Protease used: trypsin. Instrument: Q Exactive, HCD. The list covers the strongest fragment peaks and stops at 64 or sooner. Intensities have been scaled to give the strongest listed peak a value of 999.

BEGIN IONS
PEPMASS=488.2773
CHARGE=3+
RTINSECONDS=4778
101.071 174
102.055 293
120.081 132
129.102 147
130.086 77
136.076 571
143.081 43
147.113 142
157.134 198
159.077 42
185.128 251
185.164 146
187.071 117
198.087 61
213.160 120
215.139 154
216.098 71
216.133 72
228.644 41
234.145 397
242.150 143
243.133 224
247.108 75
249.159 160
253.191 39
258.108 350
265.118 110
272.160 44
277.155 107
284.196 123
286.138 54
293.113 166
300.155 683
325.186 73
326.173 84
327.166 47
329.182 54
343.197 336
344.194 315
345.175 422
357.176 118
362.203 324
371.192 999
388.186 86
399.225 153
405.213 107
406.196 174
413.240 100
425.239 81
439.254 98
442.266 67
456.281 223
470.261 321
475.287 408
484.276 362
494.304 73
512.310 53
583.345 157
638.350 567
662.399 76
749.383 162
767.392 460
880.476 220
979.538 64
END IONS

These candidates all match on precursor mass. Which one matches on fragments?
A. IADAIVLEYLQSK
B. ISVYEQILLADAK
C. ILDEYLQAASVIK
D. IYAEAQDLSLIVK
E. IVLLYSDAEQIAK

A, which is IADAIVLEYLQSK. Matches (b and y ions) = 13 for A, 1 for B, 1 for C, 2 for D and 2 for E.

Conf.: 0.99
Ion assignments: {"y1": 147.113, "y2": 234.145, "y3": 362.203, "y4": 475.287, "y5": 638.350, "y6": 767.392, "y7": 880.476, "y8": 979.538, "b2": 185.128, "b3": 300.155, "b4": 371.192, "b5": 484.276, "b6": 583.345, "y1-H2O": 129.102, "y1-NH3": 130.086, "y2-H2O": 216.133, "y3-H2O": 344.194, "y3-NH3": 345.175, "y6-H2O": 749.383, "a2": 157.134, "a3": 272.160, "a4": 343.197, "a5": 456.281, "internal-AD-CO": 159.077, "internal-IV-CO": 185.164, "internal-AD": 187.071, "internal-QS-H2O": 198.087, "internal-IV": 213.160, "internal-LE-CO": 215.139, "internal-QS": 216.098, "internal-LQ": 242.150, "internal-LE": 243.133, "internal-YL-CO": 249.159, "internal-ADA": 258.108, "internal-EY-CO": 265.118, "internal-YL": 277.155, "internal-AIV": 284.196, "internal-EY": 293.113, "internal-LQS": 329.182, "internal-LEY-H2O": 388.186, "internal-DAIV": 399.225, "internal-YLQ": 405.213, "internal-LEY": 406.196, "immonium Q": 101.071, "immonium E": 102.055, "immonium Y": 136.076}